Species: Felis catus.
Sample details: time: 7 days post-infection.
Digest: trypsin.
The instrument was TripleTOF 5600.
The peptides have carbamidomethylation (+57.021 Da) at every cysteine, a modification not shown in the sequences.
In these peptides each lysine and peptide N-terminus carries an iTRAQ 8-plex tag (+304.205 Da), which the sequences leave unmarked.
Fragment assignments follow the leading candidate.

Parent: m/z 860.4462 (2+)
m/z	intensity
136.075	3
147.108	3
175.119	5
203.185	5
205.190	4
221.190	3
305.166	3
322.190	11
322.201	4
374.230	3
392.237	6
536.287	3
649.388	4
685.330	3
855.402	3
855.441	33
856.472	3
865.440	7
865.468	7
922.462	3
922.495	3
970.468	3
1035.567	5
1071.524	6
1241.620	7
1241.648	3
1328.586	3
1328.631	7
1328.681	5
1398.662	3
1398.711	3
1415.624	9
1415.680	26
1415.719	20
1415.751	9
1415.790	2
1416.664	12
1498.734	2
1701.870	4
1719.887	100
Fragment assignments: {"175.119": "y1", "322.190": "y2", "685.330": "y5", "855.441": "y7", "970.468": "y8", "1071.524": "y9", "1241.620": "y11", "1328.631": "y12", "392.237": "b1", "649.388": "b4", "865.468": "b6", "922.495": "b7", "1035.567": "b8", "1398.711": "b11", "305.166": "y2-NH3", "1719.887": "precursor", "136.075": "Imm-Y"}
Leading candidate: SSGLTDGIAYEFR, very high, 99%
Modified residues: only the fixed ones; Formula: C69[13C]7H118N19[15N]O25; Precursor mass error: -0.2 ppm; Bond coverage: 9 of 12; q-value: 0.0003; Protein match: Titin (TTN, A0ABI8A553); Residues: 23463-23475; Organism: Felis catus; Stretches of unproven order: G3-L4, A9-E11